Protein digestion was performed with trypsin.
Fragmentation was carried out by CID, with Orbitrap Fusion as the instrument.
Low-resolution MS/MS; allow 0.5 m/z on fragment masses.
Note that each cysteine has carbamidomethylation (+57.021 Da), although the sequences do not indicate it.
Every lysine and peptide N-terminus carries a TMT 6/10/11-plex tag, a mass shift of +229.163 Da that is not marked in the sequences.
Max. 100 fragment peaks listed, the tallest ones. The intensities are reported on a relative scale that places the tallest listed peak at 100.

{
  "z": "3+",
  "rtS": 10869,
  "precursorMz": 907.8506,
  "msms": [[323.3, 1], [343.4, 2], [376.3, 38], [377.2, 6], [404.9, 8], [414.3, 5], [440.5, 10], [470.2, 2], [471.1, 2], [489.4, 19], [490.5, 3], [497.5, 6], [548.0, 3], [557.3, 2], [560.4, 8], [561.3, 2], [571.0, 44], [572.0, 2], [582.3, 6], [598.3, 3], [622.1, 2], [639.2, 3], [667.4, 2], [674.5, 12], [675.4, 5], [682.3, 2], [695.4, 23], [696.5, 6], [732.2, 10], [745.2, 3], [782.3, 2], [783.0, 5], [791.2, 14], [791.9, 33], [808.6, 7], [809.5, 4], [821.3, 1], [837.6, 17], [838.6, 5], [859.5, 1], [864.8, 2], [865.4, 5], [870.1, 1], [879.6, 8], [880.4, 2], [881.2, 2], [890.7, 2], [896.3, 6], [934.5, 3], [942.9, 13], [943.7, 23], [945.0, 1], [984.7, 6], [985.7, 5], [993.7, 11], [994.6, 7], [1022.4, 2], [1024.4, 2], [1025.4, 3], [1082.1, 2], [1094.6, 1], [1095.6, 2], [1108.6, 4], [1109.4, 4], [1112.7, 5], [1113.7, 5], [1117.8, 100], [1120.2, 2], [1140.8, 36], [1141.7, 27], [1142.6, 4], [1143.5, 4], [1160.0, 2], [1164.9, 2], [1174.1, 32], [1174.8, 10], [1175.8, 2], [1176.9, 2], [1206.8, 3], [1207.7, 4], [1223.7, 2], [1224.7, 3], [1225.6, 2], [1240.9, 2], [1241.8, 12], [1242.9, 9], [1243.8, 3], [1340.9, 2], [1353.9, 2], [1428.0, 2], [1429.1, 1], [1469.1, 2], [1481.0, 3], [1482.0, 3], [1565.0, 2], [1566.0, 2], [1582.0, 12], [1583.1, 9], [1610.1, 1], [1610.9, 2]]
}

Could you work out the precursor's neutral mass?
First m/z − 1.00728, then × 3: 2720.530 Da.

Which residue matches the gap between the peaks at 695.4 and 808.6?
The gap comes to 113.2. The residue that fits is leucine or isoleucine (L/I), residue mass 113.1.

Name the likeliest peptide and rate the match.
IAPAILANFPGSVEQFYNALK
Estimated confidence: secure

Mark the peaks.
571.0: b9++ | 376.3: y1 | 1140.8: b9 | 791.9: y12++ | 1174.1: b20++ | 1141.7: b9 iso1 | 695.4: b5 | 489.4: y2 | 837.6: y5 | 942.9: b16++ | 674.5: y4 | 1582.0: y12 | 1241.8: y8 | 993.7: b8 | 732.2: b13-H2O++ | 440.5: b7++ | 1242.9: y8 iso1 | 1583.1: y12 iso1 | 879.6: b7 | 560.4: y3 | 994.6: b8 iso1 | 808.6: b6 | 696.5: b5 iso1 | 984.7: y6 | 582.3: b4 | 377.2: y1 iso1 | 838.6: y5 iso1 | 985.7: y6 iso1 | 675.4: y4 iso1 | 414.3: b2 | 809.5: b6 iso1 | 490.5: y2 iso1 | 1481.0: b13 | 1224.7: y8-NH3 | 1340.9: y9 | 880.4: b7 iso1 | 1225.6: y8-NH3 iso1 | 561.3: y3 iso1

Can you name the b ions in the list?
b2, b4, b5, b6, b7, b8, b9, b13, b16 and b20.